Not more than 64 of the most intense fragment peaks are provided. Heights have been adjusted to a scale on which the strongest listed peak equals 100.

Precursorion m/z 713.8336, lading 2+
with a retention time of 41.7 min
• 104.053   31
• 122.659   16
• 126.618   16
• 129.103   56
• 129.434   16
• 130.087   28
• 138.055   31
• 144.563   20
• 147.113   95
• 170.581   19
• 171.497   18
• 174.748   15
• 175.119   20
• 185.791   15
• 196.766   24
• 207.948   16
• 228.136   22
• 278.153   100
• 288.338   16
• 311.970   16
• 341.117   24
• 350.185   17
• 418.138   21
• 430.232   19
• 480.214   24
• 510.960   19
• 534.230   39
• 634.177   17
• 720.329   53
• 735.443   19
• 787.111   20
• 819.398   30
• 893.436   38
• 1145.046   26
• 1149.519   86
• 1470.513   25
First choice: RFDDSVVQSDMK 99%
Chemical formula: C59H95N17O22S
Calculated mass: 1425.6558 Da
Bond coverage: 6 of 11
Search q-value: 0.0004
From protein: Heat shock protein family A (Hsp70) member 8b (hspa8b, A0A8C4H2L7)
Location: 77-88
Assignments:
* 104.053 = imm. M
* 129.103 = y(1)-18
* 130.087 = y(1)-17
* 147.113 = y(1)
* 228.136 = int(VQ)
* 278.153 = y(2)
* 480.214 = y(4)
* 534.230 = b(4)
* 720.329 = b(6)
* 819.398 = b(7)
* 893.436 = y(8)
* 1149.519 = b(10)

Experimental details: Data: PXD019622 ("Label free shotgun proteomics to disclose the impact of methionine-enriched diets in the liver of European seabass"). The sample was prepared from Dicentrarchus labrax. Sample conditions: material: liver; time: 85 days of feeding. Digestion was done with trypsin. MS/MS acquired on Q Exactive.